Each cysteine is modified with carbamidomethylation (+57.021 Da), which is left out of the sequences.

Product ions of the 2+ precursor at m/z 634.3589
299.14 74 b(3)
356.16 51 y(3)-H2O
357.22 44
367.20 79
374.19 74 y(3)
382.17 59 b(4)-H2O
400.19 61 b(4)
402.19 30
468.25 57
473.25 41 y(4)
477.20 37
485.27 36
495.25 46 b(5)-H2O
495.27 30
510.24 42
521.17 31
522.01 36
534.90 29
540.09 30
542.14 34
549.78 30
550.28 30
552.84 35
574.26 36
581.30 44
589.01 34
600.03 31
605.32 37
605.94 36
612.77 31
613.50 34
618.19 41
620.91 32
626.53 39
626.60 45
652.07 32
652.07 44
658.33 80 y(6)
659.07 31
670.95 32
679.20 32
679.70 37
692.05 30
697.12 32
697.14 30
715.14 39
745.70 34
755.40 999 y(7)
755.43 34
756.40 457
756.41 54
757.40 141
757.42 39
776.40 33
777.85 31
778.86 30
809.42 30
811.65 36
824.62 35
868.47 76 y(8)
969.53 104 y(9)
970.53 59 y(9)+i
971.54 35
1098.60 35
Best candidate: GLQTLPNAVAQR
Confidence in the match: 99%
Mods: none
Molecular formula: C54H94N18O17
Calculated monoisotopic mass: 1266.7044 Da
Precursor mass error: -0.9 ppm
Explained intensity: 42%
Bond coverage: 6 of 11
Protein: Protoporphyrinogen oxidase (F5BT24)
Protein positions: 162-173
Observed mass: 1266.703 Da
Order taken from the database: G1-Q3, N7-A8, A10-R12

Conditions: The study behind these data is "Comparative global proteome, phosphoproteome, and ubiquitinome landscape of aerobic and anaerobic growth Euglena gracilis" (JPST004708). Biological source: Euglena gracilis. Recorded for this sample: strain: NIES-48; material: cells; treatment: anaerobic (sealed, dark, no shaking, 2 days); medium: nitrogen-free modified Cramer-Myers medium pH 3.5; extract: K-epsilon-GG ubiquitin remnant peptide enrichment; method: timsTOF HT, 60 min gradient, DDA. The sample was digested using trypsin. MS2 resolution: low (0.5 m/z tolerance).